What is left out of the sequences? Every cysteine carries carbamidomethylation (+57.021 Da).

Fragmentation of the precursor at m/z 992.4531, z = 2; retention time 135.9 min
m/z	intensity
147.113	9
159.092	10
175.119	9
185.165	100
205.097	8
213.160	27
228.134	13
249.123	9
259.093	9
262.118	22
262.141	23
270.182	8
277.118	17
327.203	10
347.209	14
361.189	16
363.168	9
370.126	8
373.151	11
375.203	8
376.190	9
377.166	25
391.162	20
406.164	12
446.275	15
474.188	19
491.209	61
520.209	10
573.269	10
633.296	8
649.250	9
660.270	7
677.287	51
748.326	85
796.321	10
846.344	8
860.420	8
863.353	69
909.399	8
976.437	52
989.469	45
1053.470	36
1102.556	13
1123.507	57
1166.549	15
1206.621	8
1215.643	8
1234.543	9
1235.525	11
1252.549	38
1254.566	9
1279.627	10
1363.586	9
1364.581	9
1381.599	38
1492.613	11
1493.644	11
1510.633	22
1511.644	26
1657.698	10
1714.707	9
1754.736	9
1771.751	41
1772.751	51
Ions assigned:
ion	m/z
a2	185.17
y6	748.33
y7	863.35
y4	491.21
y9	1123.51
y8	976.44
y5	677.29
y15 isotope	1772.75
y15	1771.75
y10	1252.55
y11	1381.60
b2	213.16
y12 isotope	1511.64
y3	377.17
y2	262.14
y12	1510.63
int. GGF	262.12
int. GGFE	391.16
y4-NH3	474.19
int. FE	277.12
int. IGG	228.13
int. FEE	406.16
y10-NH3	1235.53
y12-H2O	1492.61
int. DAW	373.15
b4	327.20
immonium W	159.09
y13	1657.70
int. EE	259.09
y11-H2O isotope	1364.58
int. FLD	376.19
y1	147.11
int. FE-CO	249.12
y11-H2O	1363.59
y10-H2O	1234.54
b3	270.18
int. IGGF	375.20
int. GF	205.10
ID: VIGGFEEEFLDAWNDDK
Confidence in the match: very high, 99%
Modified residues: none; Formula: C90H126N20O31; Monoisotopic mass: 1982.8898 Da; Precursor error: +0.9 ppm; Matched intensity: 76%; Bond coverage: 15 of 16; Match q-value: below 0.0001; Protein match: PLD phosphodiesterase domain-containing protein (Bd3603, Q6MHE6); Protein positions: 623-639; Species: Bdellovibrio bacteriovorus; Order not shown by the fragments: V1-I2

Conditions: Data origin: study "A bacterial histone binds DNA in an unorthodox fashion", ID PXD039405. The sample: organism: Bdellovibrio bacteriovorus; material: cells; extract: whole cell extract; method: Q Exactive, HCD, 120 min gradient. Proteins were subjected to digestion with trypsin. Fragmentation mode: HCD.